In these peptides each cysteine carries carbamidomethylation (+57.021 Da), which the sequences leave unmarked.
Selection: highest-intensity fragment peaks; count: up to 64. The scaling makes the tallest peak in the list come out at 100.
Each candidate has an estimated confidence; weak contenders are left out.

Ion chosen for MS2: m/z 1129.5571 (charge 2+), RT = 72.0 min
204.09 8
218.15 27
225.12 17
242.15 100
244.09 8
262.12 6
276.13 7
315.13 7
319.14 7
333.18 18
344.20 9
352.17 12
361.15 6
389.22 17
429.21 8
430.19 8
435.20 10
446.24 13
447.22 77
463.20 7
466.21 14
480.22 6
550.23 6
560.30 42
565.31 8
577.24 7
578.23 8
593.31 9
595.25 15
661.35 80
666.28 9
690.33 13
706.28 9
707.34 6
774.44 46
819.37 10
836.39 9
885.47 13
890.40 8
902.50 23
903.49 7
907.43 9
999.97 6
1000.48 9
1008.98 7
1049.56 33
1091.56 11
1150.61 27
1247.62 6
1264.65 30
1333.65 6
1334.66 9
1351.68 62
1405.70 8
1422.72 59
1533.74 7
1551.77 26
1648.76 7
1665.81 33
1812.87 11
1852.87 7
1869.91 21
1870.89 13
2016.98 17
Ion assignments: 218.15 y2 +AK; 333.18 y3 +D; 447.22 y4 +N; 560.30 y5 +I; 661.35 y6 +T; 774.44 y7 +L; 902.50 y8 +Q; 1049.56 y9 +F; 1150.61 y10 +T; 1264.65 y11 +N; 1351.68 y12 +S; 1422.72 y13 +A; 1551.77 y14 +E; 1665.81 y15 +N; 1812.87 y16 +F; 1869.91 y17 +G; 2016.98 y18 +F; 1008.98 y18++; 242.15 b2 +LQ; 389.22 b3 +F; 446.24 b4 +G; 593.31 b5 +F; 707.34 b6 +N; 836.39 b7 +E; 907.43 b8 +A; 430.19 y4-NH3; 885.47 y8-NH3; 1247.62 y11-NH3; 1334.66 y12-NH3; 1405.70 y13-NH3; 1533.74 y14-H2O; 1852.87 y17-NH3; 1000.48 y18-NH3++; 225.12 b2-NH3; 429.21 b4-NH3; 690.33 b6-NH3; 819.37 b7-NH3; 890.40 b8-NH3; 565.31 a5; 244.09 int NE; 262.12 int FN; 276.13 int QF; 315.13 int NEA; 319.14 int GFN; 352.17 int FGF; 466.21 int FGFN; 480.22 int QFGF
Putative IDs:
#1 LQFGFNEASNTFQLTINDAK [99%]
Chemical formula: C101H152N26O33
Protein: Obscurin (PSYICH_LOCUS8494, A0A9P0GFX6)
Residues: 996-1015
Species: Psylliodes chrysocephalus

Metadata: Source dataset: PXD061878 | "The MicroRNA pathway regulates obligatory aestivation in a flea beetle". organism=Psylliodes chrysocephalus. The sample: material: whole body, adult females (pool of 4). Digestion: trypsin. The measurements used Q Exactive as the mass spectrometer and HCD for fragmentation.